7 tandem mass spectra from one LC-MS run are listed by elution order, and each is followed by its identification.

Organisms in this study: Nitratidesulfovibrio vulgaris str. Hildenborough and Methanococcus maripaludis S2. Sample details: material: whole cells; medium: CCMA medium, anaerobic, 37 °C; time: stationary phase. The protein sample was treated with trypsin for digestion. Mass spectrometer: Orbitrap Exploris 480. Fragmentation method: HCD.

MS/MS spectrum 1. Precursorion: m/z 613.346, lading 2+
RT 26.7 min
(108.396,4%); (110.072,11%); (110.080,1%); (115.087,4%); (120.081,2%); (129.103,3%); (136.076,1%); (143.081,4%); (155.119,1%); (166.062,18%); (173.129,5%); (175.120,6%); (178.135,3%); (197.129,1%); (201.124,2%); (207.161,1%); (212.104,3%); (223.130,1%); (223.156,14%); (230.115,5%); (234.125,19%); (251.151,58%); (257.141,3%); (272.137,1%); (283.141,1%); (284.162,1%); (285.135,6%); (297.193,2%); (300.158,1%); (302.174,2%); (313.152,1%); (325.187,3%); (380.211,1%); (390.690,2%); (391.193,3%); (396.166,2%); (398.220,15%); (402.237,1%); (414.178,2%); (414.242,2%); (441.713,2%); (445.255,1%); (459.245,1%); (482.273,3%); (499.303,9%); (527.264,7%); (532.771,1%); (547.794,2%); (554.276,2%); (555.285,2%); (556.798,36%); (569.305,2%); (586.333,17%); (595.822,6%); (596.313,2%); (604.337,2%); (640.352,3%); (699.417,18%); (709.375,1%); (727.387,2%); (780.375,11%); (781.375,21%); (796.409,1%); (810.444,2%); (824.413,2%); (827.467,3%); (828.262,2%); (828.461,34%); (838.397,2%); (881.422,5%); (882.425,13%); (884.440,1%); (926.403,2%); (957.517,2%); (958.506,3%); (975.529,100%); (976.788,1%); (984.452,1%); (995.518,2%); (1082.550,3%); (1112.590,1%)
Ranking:
#1 LHFELSPINR | highly likely
Marked peaks: immonium H (110.072); immonium F (120.081); internal-LS-CO (173.129); y1 (175.120); internal-LS (201.124); a2 (223.156); b2 (251.151); internal-HF-CO (257.141); y2-NH3 (272.137); internal-HF (285.135); internal-PIN (325.187); b3-H2O (380.211); internal-HFE-H2O (396.166); b3 (398.220); internal-HFE (414.178); y4-NH3 (482.273); y4 (499.303); b4 (527.264); y9-H2O^2+ (547.794); y9^2+ (556.798); y5-NH3 (569.305); y5 (586.333); p-H2O^2+ (604.337); b5 (640.352); y6 (699.417); b6-H2O (709.375); b6 (727.387); y7-H2O (810.444); y7 (828.461); y8-H2O (957.517); y8-NH3 (958.506); y8 (975.529); y9 (1112.590)

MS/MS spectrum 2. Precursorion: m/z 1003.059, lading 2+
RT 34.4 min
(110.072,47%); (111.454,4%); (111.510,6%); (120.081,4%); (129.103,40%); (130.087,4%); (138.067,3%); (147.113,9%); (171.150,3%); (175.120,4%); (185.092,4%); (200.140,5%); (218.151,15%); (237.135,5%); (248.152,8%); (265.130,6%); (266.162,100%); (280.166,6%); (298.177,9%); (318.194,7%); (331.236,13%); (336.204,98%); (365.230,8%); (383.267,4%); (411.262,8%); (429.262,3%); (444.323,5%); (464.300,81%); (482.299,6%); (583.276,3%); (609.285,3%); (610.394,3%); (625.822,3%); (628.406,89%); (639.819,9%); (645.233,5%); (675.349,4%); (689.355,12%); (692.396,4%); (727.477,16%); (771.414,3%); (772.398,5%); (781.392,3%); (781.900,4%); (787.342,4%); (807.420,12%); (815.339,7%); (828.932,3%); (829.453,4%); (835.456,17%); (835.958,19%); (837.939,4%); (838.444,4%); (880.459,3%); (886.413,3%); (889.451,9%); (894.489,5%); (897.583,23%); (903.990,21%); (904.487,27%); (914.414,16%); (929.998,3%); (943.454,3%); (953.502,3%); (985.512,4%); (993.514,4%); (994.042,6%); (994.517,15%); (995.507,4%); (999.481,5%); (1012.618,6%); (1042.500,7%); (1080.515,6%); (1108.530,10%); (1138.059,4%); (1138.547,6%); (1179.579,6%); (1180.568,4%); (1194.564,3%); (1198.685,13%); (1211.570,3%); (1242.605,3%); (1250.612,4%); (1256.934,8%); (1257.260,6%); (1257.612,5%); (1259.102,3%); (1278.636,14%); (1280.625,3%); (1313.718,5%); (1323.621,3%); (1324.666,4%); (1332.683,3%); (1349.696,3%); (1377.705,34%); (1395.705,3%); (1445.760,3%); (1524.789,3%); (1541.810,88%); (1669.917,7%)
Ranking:
#1 VVHKPMDWDGIVPSLLAK | almost certain
Marked peaks: immonium H (110.072); y1-H2O (129.103); y1-NH3 (130.087); y1 (147.113); a2 (171.150); internal-PS (185.092); y2-H2O (200.140); y2 (218.151); internal-VH (237.135); internal-HK (266.162); internal-PSL-H2O (280.166); internal-PSL (298.177); b3-H2O (318.194); y3 (331.236); b3 (336.204); internal-VHK (365.230); internal-PSLL (411.262); y4 (444.323); b4 (464.300); internal-PSLLA (482.299); b10^2+ (583.276); y6-H2O (610.394); y6 (628.406); b11^2+ (639.819); internal-PMDWD (645.233); b12^2+ (689.355); b6 (692.396); y7 (727.477); y14^2+ (771.414); b14-H2O^2+ (772.398); b14^2+ (781.392); b14^2+ iso1 (781.900); b7 (807.420); b15-H2O^2+ (828.932); y15^2+ (835.456); y15^2+ iso1 (835.958); b15^2+ (837.939); b15^2+ iso1 (838.444); b16^2+ (894.489); y9 (897.583); y16^2+ (903.990); y16^2+ iso1 (904.487); b17^2+ (929.998); b8 (993.514); p-H2O^2+ (994.042); y10 (1012.618); b9 (1108.530); y11 (1198.685); b11 (1278.636); y12 (1313.718); b12 (1377.705); y14-NH3 (1524.789); y14 (1541.810); y15 (1669.917)

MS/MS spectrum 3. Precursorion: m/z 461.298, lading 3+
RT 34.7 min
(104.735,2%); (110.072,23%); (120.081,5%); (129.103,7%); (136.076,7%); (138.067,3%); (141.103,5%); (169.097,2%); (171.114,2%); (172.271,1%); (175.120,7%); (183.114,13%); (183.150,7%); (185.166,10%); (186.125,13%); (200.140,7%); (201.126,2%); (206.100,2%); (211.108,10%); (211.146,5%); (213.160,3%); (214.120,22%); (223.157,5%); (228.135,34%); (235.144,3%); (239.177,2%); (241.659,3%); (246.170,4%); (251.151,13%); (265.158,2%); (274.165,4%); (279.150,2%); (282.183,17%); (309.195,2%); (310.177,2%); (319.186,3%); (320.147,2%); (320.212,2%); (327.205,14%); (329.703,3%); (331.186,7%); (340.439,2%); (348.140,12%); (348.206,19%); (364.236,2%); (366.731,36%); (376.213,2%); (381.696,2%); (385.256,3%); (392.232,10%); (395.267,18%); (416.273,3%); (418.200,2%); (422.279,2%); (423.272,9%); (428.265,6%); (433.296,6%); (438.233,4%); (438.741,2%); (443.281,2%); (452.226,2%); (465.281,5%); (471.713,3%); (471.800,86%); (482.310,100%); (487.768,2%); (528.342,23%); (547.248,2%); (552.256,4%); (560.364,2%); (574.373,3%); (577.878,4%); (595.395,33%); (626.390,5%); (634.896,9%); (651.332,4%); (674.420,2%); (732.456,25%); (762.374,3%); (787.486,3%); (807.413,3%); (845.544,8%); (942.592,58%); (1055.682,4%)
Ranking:
#1 LNVIPLHLPPLR | almost certain
Marked peaks: immonium H (110.072); y1 (175.120); internal-IP-CO (183.150); internal-VI-CO (185.166); internal-NV-CO (186.125); a2 (200.140); b2-NH3 (211.108); internal-IP (211.146); internal-VI (213.160); internal-NV (214.120); internal-LH-CO (223.157); b2 (228.135); y4^2+ (241.659); internal-LH (251.151); b3-H2O (309.195); b3-NH3 (310.177); b3 (327.205); internal-PLH (348.206); internal-LHL (364.236); y6^2+ (366.731); y3 (385.256); b4-H2O (422.279); y7^2+ (423.272); y4-NH3 (465.281); y8^2+ (471.800); y4 (482.310); y9^2+ (528.342); y10^2+ (577.878); y5 (595.395); y11-NH3^2+ (626.390); y11^2+ (634.896); y6 (732.456); b7 (787.486); y7 (845.544); y8 (942.592); y9 (1055.682)

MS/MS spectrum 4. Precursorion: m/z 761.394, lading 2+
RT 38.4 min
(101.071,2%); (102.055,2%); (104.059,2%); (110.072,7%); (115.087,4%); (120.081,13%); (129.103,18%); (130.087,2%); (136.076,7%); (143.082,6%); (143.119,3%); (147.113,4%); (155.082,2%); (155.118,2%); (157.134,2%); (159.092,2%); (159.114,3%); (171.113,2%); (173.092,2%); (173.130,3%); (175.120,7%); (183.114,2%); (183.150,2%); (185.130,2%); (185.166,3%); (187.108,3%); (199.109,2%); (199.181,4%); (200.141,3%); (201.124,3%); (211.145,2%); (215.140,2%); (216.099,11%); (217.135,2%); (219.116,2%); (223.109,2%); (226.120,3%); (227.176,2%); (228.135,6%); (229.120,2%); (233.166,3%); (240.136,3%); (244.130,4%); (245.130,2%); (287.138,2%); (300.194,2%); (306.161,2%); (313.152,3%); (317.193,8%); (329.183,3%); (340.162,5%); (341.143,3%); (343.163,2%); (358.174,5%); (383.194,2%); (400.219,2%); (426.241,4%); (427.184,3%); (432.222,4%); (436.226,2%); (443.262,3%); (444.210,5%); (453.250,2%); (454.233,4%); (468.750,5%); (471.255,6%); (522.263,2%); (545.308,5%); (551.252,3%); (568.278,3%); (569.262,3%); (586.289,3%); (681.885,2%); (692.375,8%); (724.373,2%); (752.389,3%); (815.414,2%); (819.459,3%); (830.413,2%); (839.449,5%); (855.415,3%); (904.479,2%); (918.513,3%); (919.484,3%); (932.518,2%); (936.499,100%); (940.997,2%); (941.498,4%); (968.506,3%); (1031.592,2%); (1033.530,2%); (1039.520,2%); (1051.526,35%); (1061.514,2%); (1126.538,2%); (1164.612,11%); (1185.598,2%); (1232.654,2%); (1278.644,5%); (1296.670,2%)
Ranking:
#1 AATNLDPFFLDAAR | almost certain
Marked peaks: a2 (115.087); immonium F (120.081); b2 (143.082); internal-AT-H2O (155.082); internal-AT (173.092); y1 (175.120); internal-NL-CO (200.141); internal-LD-CO (201.124); internal-TN (216.099); internal-PF-CO (217.135); b3-H2O (226.120); internal-NL (228.135); internal-LD (229.120); b3 (244.130); internal-PF (245.130); internal-ATN (287.138); y3 (317.193); internal-TNL (329.183); b4-H2O (340.162); b4-NH3 (341.143); internal-NLD (343.163); b4 (358.174); internal-ATNL (400.219); y4 (432.222); a5 (443.262); internal-TNLD (444.210); b5-H2O (453.250); b5-NH3 (454.233); y8^2+ (468.750); b5 (471.255); y5 (545.308); b6-H2O (568.278); b6-NH3 (569.262); b6 (586.289); y6 (692.375); p-H2O^2+ (752.389); b8 (830.413); y7 (839.449); y8 (936.499); y9 (1051.526); y10 (1164.612); y11 (1278.644)

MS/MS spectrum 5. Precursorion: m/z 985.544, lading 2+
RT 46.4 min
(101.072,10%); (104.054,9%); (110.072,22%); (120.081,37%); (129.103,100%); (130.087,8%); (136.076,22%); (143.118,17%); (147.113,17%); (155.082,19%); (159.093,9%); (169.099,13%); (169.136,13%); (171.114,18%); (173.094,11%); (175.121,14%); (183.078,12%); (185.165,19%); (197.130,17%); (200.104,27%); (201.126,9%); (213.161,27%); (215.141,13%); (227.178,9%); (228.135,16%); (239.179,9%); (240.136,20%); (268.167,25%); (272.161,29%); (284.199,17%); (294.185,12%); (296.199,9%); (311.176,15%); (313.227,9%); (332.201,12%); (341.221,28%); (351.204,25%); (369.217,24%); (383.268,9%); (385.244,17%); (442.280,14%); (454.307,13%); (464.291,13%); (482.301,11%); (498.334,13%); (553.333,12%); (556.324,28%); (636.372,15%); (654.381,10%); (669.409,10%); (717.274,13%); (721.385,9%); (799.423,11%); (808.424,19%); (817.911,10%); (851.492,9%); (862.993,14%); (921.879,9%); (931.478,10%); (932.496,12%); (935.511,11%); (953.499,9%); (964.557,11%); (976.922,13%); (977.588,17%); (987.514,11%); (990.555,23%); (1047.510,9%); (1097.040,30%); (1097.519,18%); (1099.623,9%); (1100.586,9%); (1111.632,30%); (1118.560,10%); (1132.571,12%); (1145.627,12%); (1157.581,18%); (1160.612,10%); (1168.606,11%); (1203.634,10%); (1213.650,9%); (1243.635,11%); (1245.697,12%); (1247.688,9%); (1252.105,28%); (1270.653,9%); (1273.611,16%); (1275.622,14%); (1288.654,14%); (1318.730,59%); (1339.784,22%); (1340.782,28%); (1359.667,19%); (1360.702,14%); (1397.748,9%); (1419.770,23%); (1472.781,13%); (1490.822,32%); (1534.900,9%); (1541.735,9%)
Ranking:
#1 TAVLLLAMGDKFTSEVFK | highly likely
Marked peaks: immonium M (104.054); immonium F (120.081); y1-H2O (129.103); y1-NH3 (130.087); y1 (147.113); b2-H2O (155.082); b2 (173.094); b3 (272.161); y2 (294.185); b4 (385.244); b5 (498.334); y10 (1157.581); y12 (1359.667)

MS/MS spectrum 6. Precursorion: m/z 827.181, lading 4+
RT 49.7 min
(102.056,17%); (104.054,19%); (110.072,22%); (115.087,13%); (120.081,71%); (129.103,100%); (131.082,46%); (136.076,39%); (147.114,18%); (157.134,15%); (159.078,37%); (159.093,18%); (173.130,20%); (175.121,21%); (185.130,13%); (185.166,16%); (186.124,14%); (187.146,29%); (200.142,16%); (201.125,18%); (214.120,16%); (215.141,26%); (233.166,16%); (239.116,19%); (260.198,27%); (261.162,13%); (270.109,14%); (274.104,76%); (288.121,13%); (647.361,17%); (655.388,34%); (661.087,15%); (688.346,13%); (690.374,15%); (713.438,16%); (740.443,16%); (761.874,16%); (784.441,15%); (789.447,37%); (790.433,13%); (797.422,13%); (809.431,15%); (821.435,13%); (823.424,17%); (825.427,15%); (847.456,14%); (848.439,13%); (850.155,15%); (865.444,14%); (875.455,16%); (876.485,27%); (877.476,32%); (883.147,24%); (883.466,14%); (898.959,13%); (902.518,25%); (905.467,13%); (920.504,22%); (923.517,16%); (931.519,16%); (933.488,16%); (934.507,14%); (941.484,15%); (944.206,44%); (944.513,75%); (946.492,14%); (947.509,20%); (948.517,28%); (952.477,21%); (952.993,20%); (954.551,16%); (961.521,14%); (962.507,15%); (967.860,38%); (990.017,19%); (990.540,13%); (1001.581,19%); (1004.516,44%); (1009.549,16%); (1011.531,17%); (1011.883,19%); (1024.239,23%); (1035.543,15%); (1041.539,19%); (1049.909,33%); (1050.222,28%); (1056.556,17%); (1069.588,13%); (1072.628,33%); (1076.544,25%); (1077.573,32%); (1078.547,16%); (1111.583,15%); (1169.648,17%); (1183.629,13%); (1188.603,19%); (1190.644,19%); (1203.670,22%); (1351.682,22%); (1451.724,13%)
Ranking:
#1 SADMAALARAQQIITDAKVYFEFDKFDLK | highly likely
Marked peaks: immonium E (102.056); immonium M (104.054); immonium F (120.081); y1-H2O (129.103); a2 (131.082); immonium Y (136.076); y1 (147.114); b2 (159.078); y2 (260.198); internal-TDA-H2O (270.109); b3 (274.104); internal-TDA (288.121); y23^3+ (920.504); y25^3+ (967.860); y16^2+ (990.017); y26^3+ (1011.531); y8 (1041.539); y9 (1188.603)

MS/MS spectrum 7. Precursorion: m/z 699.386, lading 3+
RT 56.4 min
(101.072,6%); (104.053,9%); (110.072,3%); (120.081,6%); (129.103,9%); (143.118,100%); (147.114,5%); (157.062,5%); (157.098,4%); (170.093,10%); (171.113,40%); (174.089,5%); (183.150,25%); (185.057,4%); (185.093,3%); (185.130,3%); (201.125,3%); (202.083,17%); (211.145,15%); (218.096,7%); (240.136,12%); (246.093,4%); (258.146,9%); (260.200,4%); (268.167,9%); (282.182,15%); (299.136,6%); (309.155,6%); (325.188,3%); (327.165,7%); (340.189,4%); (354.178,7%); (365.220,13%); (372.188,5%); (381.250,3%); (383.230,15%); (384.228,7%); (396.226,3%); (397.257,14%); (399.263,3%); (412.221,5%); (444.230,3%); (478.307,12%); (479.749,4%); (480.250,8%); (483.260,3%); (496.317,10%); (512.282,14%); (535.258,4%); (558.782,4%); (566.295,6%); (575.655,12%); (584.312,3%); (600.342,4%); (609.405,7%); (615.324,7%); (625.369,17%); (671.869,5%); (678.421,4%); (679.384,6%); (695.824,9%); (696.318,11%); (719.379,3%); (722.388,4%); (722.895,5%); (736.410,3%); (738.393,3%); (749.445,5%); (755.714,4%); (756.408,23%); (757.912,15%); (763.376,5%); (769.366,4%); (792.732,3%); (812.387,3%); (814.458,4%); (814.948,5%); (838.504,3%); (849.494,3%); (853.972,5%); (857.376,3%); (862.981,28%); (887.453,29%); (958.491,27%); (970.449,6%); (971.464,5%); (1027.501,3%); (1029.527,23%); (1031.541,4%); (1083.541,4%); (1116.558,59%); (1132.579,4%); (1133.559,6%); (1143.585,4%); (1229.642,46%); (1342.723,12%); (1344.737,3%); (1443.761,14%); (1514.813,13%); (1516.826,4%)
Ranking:
#1 GISNPIATILSAAMMLDHLK | almost certain
Marked peaks: immonium M (104.053); immonium H (110.072); y1-H2O (129.103); a2 (143.118); y1 (147.114); b2 (171.113); internal-SN-CO (174.089); internal-PI-CO (183.150); internal-IA (185.130); internal-IS (201.125); internal-SN (202.083); internal-PI (211.145); b3-H2O (240.136); b3 (258.146); y2 (260.200); internal-PIA (282.182); internal-SNP (299.136); internal-NPI (325.188); b4-H2O (354.178); b4 (372.188); internal-PIAT (383.230); internal-NPIA (396.226); y3 (397.257); internal-IATI (399.263); internal-ISNP (412.221); y7^2+ (444.230); y8^2+ (479.749); internal-PIATI (496.317); y4 (512.282); y10^2+ (558.782); y11^2+ (615.324); y5 (625.369); y12^2+ (671.869); y13^2+ (722.388); y13^2+ iso1 (722.895); b8-H2O (736.410); y6-H2O (738.393); y6 (756.408); y14^2+ (757.912); y15^2+ (814.458); b9-H2O (849.494); y16-H2O^2+ (853.972); y16^2+ (862.981); y7 (887.453); y8 (958.491); y9 (1029.527); y10 (1116.558); y11 (1229.642); y12 (1342.723); y13 (1443.761); y14 (1514.813)